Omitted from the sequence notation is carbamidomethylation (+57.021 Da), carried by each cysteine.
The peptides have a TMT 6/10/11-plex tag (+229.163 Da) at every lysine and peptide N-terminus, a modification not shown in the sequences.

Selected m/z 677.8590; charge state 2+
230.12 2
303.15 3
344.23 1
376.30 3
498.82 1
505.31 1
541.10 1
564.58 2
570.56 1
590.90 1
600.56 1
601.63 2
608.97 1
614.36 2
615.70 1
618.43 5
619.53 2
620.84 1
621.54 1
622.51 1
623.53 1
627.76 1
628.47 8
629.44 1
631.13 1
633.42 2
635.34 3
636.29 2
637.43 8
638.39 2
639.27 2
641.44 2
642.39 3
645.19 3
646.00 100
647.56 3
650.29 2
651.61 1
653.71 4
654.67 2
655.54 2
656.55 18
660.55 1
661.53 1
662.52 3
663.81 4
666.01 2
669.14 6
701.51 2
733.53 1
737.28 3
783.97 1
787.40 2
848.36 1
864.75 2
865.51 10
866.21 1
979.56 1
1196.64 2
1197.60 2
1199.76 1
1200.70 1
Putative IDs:
1. NM(+15.99)MDIEK (0.65)
2. NMM(+15.99)DIEK (0.25)
The fragments leave the site open.
Protein: Solute carrier family 12 member 4 (Slc12a4, Q9JIS8)
Protein positions: 751-757
Taxon: Mus musculus
Observed mass: 1353.703 Da
Interpreted peaks, taking the likeliest candidate: 618.43 y3, 737.28 b4, 376.30 y1, 619.53 y3 13C

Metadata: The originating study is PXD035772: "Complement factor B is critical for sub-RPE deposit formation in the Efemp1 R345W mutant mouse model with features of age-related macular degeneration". The origin of the sample is Mus musculus. The protease used was trypsin. Run on Orbitrap Fusion Lumos, fragmented with CID. The fragment scans are low resolution (about ±0.5 m/z).